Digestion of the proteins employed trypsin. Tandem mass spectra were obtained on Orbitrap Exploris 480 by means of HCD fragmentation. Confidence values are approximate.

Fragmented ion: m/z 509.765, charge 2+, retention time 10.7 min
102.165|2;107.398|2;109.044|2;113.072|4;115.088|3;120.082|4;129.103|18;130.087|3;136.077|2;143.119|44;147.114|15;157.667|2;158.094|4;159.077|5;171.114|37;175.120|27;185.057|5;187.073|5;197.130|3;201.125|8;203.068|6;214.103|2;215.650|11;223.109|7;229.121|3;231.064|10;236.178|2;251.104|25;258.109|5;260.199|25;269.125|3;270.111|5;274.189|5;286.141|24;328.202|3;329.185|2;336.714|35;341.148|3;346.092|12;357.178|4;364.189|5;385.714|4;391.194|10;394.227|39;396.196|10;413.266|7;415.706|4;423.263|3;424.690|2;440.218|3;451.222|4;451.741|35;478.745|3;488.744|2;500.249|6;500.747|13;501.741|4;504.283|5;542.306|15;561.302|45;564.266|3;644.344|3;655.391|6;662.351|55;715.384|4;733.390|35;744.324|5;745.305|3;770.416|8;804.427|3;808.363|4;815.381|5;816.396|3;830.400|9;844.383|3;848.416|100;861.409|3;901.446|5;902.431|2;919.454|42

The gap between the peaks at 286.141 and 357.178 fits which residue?
Measured gap 71.037 versus residue mass 71.037: a match to alanine (A).

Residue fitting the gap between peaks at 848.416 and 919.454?
Taking the difference yields 71.038, in agreement with alanine (A), residue mass 71.037.

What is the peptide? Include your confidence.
{"VADATGLSER": 0.99}

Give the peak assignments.
143.119 a2
158.094 y1-NH3
159.077 TG internal
171.114 b2
175.120 y1
187.073 AD internal
201.125 LS internal
258.109 ADA internal
286.141 b3
329.185 a4
357.178 b4
391.194 y3
415.706 y8-H2O 2+
440.218 b5-H2O
451.222 y9-H2O 2+
504.283 y4
561.302 y5
644.344 y6-H2O
662.351 y6
715.384 y7-H2O
733.390 y7
830.400 y8-H2O
848.416 y8
901.446 y9-H2O
902.431 y9-NH3
919.454 y9